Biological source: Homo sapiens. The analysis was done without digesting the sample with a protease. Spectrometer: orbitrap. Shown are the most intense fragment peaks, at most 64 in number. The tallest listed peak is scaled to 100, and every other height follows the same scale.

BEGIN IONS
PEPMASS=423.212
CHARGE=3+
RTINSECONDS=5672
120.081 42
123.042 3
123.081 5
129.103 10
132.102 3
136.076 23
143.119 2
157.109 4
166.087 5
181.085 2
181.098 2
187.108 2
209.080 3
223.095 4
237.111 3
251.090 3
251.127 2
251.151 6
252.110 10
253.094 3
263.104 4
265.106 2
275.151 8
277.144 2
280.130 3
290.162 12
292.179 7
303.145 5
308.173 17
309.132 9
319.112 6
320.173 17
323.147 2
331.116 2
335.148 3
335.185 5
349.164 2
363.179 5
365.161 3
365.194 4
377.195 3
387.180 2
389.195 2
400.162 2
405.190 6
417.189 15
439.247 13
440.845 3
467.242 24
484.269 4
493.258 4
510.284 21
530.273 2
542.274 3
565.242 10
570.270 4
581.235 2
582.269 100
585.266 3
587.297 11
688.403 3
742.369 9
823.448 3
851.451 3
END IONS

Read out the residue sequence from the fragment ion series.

Since the precursor at m/z 423.212 has charge 3+, its neutral mass is 1266.614 Da.

The y series goes from the C-terminus, and its starting value is water plus a proton (19.018):
y1 166.087: +147.069 = F
y2 280.130: +114.043 = N
y3 417.189: +137.059 = H
y4 530.273: +113.084 = L/I
y5 587.297: +57.024 = G
Going from the last y ion to the whole peptide (MH+): 680.32 = a gap of unknown composition

b-ion ladder, read starting at the N-terminus, from a single proton (1.007):
b2 320.173: +319.166 = maybe R + Y; order not shown
b3 467.242: +147.069 = F
b4 582.269: +115.027 = D
b ion 851.451: +269.182 = maybe L/I + R; order not shown
Mass difference, last b ion to MH+ minus H2O: 398.16 = a gap of unknown composition

Given the precursor mass, the b ion at 582.269 and the y ion at 587.297 break bonds that are 99.06 apart: V

From these steps alone: {319.166}FDVGLHNF. Each L may be isoleucine.

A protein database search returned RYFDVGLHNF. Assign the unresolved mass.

- RY: calculated 319.164, observed 319.166
Its calculated mass is 1266.615 Da, and the precursor gives 1266.614.

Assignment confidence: 99%
Matched peaks: imm F (120.08), imm Y (136.08), y1 (166.09), internal-LH (251.15), internal-HN (252.11), y2-NH3 (263.10), y2 (280.13), a2 (292.18), b2-NH3 (303.15), internal-GLH (308.17), b2 (320.17), internal-LHN (365.19), y3-NH3 (400.16), y3 (417.19), a3 (439.25), b3 (467.24), y4 (530.27), b4-NH3 (565.24), y5-NH3 (570.27), b4 (582.27), y5 (587.30), a7 (823.45), b7 (851.45)